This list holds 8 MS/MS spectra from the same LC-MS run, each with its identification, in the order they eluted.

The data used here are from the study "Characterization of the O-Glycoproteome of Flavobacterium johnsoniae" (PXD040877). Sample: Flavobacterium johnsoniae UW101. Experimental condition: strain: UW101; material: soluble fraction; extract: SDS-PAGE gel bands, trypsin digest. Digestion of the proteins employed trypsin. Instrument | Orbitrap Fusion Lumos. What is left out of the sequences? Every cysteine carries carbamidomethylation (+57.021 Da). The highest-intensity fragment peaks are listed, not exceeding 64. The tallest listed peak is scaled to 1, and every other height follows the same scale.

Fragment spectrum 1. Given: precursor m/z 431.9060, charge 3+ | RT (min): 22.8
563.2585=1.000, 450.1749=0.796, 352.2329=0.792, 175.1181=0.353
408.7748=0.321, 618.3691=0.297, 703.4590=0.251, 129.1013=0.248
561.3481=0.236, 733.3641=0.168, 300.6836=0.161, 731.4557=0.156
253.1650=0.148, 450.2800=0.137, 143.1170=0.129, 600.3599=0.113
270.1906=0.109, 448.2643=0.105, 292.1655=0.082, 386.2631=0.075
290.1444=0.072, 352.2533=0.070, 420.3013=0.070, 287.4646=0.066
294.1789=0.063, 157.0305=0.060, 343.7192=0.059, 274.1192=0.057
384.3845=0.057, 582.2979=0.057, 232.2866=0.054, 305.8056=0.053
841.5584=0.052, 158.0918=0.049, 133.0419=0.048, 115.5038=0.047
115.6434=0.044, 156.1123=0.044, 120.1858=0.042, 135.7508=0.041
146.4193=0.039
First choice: IRYKGIICDR [firm]
Peak identities: 133.0419 = imm C(cam), 158.0918 = y1-NH3, 175.1181 = y1, 253.1650 = b2-NH3, 270.1906 = b2, 274.1192 = int IC, 290.1444 = y2, 292.1655 = int YK, 300.6836 = b5-H2O(2+), 448.2643 = int RYK, 450.1749 = y3, 561.3481 = b4, 563.2585 = y4, 582.2979 = y9-NH3(2+), 600.3599 = b5-H2O, 618.3691 = b5, 703.4590 = a6, 731.4557 = b6, 733.3641 = y6

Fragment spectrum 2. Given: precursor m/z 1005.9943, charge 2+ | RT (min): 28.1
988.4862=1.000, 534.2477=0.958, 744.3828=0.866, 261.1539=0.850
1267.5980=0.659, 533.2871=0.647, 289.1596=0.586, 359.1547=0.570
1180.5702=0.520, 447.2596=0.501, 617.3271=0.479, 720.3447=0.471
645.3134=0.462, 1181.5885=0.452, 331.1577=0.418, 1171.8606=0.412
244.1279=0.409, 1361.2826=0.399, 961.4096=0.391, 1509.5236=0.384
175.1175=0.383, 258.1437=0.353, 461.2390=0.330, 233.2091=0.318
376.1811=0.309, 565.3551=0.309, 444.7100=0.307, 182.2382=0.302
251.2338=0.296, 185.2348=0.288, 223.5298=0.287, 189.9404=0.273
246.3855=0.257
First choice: KSSENVVSPSYLSVSADNK [good]
Peak identities: 244.1279 = y2-NH3, 258.1437 = int VSA, 261.1539 = y2, 359.1547 = y3-NH3, 376.1811 = y3, 534.2477 = y5, 645.3134 = b6, 720.3447 = y7, 744.3828 = b7, 1180.5702 = y11, 1267.5980 = y12

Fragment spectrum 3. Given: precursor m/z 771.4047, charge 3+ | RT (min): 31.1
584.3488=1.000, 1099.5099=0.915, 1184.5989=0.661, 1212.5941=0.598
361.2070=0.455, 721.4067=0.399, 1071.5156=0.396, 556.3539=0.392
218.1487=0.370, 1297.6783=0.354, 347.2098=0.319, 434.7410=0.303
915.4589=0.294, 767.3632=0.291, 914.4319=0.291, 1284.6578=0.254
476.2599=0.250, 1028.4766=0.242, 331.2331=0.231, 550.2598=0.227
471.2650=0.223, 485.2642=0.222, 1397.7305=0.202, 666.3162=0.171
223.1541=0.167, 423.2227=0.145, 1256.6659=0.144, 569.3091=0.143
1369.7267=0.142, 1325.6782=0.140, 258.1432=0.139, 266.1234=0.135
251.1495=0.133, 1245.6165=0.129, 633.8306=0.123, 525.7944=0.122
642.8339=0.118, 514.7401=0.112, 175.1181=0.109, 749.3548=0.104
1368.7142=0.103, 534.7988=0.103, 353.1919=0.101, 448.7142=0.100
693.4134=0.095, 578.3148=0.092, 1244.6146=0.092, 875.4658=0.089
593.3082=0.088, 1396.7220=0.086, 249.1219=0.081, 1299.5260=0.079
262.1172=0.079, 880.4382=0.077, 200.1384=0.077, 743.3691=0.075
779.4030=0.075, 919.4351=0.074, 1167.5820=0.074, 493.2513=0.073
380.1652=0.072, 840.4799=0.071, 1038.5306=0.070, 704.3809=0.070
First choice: RISNLHFTVSEIHQNLFEK [firm]
Peak identities: 258.1432 = y2-H2O, 361.2070 = b6(2+), 380.1652 = int HQN, 423.2227 = y3, 434.7410 = b7(2+), 471.2650 = b4, 476.2599 = b8-H2O(2+), 485.2642 = b8(2+), 493.2513 = int IHQN, 525.7944 = b9-H2O(2+), 534.7988 = b9(2+), 556.3539 = a5, 569.3091 = b10-H2O(2+), 578.3148 = b10(2+), 584.3488 = b5, 633.8306 = b11-H2O(2+), 642.8339 = b11(2+), 693.4134 = a6, 704.3809 = b6-NH3, 721.4067 = b6, 880.4382 = b15-NH3(2+), 915.4589 = y7, 1244.6146 = y10, 1245.6165 = y10 iso1, 1256.6659 = a11, 1284.6578 = b11, 1325.6782 = y11-H2O

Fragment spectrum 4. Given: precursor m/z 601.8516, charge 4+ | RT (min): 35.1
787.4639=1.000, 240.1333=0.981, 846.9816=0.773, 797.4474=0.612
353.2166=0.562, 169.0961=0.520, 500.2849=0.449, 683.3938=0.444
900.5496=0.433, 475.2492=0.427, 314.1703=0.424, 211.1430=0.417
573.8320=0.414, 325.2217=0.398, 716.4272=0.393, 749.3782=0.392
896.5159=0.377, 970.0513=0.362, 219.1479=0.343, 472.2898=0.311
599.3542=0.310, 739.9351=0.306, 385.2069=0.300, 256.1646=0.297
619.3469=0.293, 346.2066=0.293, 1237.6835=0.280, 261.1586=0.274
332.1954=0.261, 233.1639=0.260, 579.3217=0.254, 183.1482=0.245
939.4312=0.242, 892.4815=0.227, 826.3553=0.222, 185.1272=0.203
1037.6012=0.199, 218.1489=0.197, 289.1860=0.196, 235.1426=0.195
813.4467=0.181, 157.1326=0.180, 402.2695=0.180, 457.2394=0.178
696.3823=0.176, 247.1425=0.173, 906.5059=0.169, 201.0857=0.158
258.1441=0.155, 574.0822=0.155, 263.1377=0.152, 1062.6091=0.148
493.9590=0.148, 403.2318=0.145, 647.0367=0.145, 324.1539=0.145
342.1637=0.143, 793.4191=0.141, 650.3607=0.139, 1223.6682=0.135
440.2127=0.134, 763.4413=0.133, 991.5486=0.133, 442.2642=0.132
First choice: LPAALFVVDIKAEHIAIKEAQK [firm]
Peak identities: 157.1326 = int AL-CO, 169.0961 = int PA, 183.1482 = a2, 185.1272 = int AL, 201.0857 = int AE, 211.1430 = b2, 219.1479 = int FV-CO, 233.1639 = int LF-CO, 240.1333 = int PAA, 247.1425 = int FV, 256.1646 = int AAL, 258.1441 = y2-NH3, 261.1586 = int LF, 314.1703 = int VVD, 325.2217 = a4, 332.1954 = int ALF, 346.2066 = y3, 353.2166 = b4, 403.2318 = int AALF, 442.2642 = y8-NH3(2+), 457.2394 = y4-H2O, 475.2492 = y4, 500.2849 = int PAALF, 599.3542 = int PAALFV, 619.3469 = y11(2+), 647.0367 = y17(3+), 683.3938 = y12(2+), 716.4272 = y6, 739.9351 = y13(2+), 787.4639 = y7, 797.4474 = y14(2+), 846.9816 = y15(2+), 896.5159 = y16(2+), 900.5496 = y8, 970.0513 = y17(2+), 1037.6012 = y9, 1237.6835 = y11

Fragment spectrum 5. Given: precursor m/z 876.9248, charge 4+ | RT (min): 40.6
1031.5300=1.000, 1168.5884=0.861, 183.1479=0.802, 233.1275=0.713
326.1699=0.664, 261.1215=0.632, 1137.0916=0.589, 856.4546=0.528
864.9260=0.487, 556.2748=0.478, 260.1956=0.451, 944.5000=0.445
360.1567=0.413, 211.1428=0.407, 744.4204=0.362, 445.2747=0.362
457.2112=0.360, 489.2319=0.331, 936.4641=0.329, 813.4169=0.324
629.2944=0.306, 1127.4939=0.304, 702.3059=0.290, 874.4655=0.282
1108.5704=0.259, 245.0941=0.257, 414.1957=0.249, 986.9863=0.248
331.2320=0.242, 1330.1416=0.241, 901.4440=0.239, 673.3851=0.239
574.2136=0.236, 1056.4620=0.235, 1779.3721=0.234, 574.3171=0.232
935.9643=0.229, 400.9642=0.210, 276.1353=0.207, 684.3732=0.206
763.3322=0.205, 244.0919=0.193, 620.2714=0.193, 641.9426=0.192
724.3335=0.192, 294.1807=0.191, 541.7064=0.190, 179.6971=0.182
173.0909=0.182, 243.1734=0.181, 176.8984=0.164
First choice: YPLDMVKPM[+15.9949]EAELTAAGFQDLHSAEAVENAIK [good]
Peak identities: 173.0909 = int TA, 183.1479 = int PL-CO, 211.1428 = int PL, 233.1275 = a2, 244.0919 = int QD, 245.0941 = int PM[+15.9949], 260.1956 = y2, 261.1215 = b2, 276.1353 = int FQ, 326.1699 = int PLD, 331.2320 = y3, 360.1567 = int LDM, 414.1957 = int AVEN, 445.2747 = y4, 457.2112 = int PLDM, 489.2319 = b4, 556.2748 = int PLDMV, 574.2136 = int PM[+15.9949]EAE, 574.3171 = y5, 620.2714 = b5, 673.3851 = y6, 684.3732 = int PLDMVK, 702.3059 = b12-NH3(2+), 744.4204 = y7, 864.9260 = y16(2+), 935.9643 = y18(2+), 936.4641 = y18(2+) iso1, 1031.5300 = y10, 1168.5884 = y11

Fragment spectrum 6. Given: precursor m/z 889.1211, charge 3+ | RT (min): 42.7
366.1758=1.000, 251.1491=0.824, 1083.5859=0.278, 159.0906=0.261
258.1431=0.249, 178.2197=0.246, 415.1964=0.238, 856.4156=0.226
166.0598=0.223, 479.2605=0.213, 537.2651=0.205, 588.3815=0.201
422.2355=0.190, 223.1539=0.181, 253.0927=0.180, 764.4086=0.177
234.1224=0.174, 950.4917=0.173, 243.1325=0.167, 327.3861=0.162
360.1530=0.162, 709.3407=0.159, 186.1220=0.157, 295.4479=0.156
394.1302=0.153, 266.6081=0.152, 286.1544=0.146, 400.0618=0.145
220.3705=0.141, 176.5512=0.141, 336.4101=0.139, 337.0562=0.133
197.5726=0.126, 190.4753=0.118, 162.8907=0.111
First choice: LHDIWVLEELNGYKVFATDFQK [good]
Peak identities: 159.0906 = imm W, 223.1539 = a2, 243.1325 = int LE, 251.1491 = b2, 253.0927 = int HD, 258.1431 = y2-NH3, 286.1544 = int WV, 366.1758 = b3, 415.1964 = int DIW, 422.2355 = y3, 479.2605 = b4, 537.2651 = y4, 709.3407 = y6, 764.4086 = b6, 856.4156 = y7, 1083.5859 = y9

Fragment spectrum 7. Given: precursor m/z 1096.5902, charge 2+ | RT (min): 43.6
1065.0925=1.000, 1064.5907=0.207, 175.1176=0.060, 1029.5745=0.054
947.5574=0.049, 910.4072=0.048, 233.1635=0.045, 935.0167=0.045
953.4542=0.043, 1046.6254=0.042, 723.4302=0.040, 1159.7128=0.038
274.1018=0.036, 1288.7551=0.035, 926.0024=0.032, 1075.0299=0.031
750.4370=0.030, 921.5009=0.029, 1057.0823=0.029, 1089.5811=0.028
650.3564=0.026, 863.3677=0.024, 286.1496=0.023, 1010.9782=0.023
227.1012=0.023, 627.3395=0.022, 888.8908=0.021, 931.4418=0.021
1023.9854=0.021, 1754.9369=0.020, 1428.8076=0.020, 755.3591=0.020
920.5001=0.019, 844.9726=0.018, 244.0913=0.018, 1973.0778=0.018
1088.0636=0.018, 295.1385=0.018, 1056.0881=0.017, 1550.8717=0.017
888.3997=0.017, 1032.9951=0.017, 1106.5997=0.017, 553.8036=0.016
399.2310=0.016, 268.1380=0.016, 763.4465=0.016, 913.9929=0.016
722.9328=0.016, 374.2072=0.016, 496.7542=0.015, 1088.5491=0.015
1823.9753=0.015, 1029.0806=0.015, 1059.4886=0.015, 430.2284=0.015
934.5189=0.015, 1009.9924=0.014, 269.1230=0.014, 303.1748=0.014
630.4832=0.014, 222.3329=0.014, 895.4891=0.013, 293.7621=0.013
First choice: FIPM[+15.9949]NEREIVALIAYIQR [good]
Peak identities: 175.1176 = y1, 233.1635 = a2, 286.1496 = y2-NH3, 303.1748 = y2, 399.2310 = y3-NH3, 650.3564 = y5, 722.9328 = y12(2+), 763.4465 = y6, 947.5574 = y8, 1046.6254 = y9, 1064.5907 = prec-CH4SO(2+), 1088.0636 = prec-NH3(2+), 1159.7128 = y10, 1288.7551 = y11

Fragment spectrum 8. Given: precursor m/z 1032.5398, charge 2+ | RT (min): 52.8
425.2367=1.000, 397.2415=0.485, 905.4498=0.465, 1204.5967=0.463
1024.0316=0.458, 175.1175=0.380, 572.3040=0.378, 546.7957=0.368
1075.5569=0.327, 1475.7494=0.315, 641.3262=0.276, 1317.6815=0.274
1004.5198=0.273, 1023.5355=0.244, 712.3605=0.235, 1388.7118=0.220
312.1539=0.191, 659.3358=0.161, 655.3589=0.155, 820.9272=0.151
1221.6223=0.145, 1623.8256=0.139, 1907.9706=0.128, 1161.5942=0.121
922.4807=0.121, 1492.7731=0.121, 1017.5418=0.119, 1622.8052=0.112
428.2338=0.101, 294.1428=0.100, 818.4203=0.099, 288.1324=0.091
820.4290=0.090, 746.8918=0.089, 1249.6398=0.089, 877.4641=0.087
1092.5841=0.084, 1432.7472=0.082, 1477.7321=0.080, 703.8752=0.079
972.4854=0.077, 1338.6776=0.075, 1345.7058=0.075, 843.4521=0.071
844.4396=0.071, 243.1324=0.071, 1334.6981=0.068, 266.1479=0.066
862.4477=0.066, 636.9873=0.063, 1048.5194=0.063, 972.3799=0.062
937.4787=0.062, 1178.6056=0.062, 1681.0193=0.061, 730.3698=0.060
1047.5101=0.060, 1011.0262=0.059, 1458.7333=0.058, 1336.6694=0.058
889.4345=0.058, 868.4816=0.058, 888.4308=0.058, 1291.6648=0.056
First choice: [-17.0265]-QSLLFSALEAVSYNINRR [firm]
Peak identities: 175.1175 = y1, 243.1324 = int LE, 294.1428 = b3-H2O, 312.1539 = b3, 397.2415 = a4, 425.2367 = b4, 428.2338 = y3-NH3, 546.7957 = y9(2+), 572.3040 = b5, 641.3262 = b6-H2O, 655.3589 = y5-NH3, 659.3358 = b6, 712.3605 = b7-H2O, 730.3698 = b7, 746.8918 = y13(2+), 818.4203 = y6-NH3, 820.4290 = y14(2+), 820.9272 = y14(2+) iso1, 843.4521 = b8, 905.4498 = y7-NH3, 922.4807 = y7, 972.4854 = b9, 1004.5198 = y8-NH3, 1023.5355 = prec-H2O(2+), 1024.0316 = prec-NH3(2+), 1075.5569 = y9-NH3, 1092.5841 = y9, 1204.5967 = y10-NH3, 1221.6223 = y10, 1317.6815 = y11-NH3, 1334.6981 = y11, 1388.7118 = y12-NH3, 1475.7494 = y13-NH3, 1492.7731 = y13, 1622.8052 = y14-NH3